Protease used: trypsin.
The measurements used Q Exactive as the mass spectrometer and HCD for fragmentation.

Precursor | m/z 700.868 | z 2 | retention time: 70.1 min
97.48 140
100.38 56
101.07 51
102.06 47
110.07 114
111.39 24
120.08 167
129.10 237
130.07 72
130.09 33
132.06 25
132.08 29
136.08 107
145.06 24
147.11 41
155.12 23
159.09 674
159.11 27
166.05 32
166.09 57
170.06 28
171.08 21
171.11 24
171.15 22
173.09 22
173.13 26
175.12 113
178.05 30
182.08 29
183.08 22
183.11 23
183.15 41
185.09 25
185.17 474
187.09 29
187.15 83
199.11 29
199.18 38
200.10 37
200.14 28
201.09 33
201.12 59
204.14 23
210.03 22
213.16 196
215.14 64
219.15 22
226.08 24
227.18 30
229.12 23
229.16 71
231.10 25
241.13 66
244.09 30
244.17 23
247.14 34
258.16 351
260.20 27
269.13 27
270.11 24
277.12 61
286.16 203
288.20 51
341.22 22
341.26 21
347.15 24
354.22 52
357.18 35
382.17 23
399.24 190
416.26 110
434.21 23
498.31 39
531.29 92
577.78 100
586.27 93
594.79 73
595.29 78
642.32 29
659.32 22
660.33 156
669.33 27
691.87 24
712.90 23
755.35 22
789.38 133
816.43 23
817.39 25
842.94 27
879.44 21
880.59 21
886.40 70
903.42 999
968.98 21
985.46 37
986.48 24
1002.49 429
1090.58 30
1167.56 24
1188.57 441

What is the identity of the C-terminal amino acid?
Arginine (R).

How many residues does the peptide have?
It has 11 residues.

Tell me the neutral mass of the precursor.
The m/z less the proton mass (1.00728), all multiplied by 2, is 1399.721 Da.

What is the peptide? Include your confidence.
- LVWVNEEDQLR (prob. 0.99)

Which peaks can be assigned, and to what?
imm Q (101.07) | imm E (102.06) | imm W (159.09) | y1 (175.12) | a2 (185.17) | b2 (213.16) | NE-H2O internal (226.08) | NE internal (244.09) | VW-CO internal (258.16) | VW internal (286.16) | y2 (288.20) | DQL internal (357.18) | b3 (399.24) | y3 (416.26) | b4 (498.31) | y4 (531.29) | y9-NH3^2+ (586.27) | y9^2+ (594.79) | y9^2+ isotope (595.29) | y5-H2O (642.32) | y5 (660.33) | y6 (789.38) | y7-NH3 (886.40) | y7 (903.42) | b8 (985.46) | y8 (1002.49) | y9 (1188.57)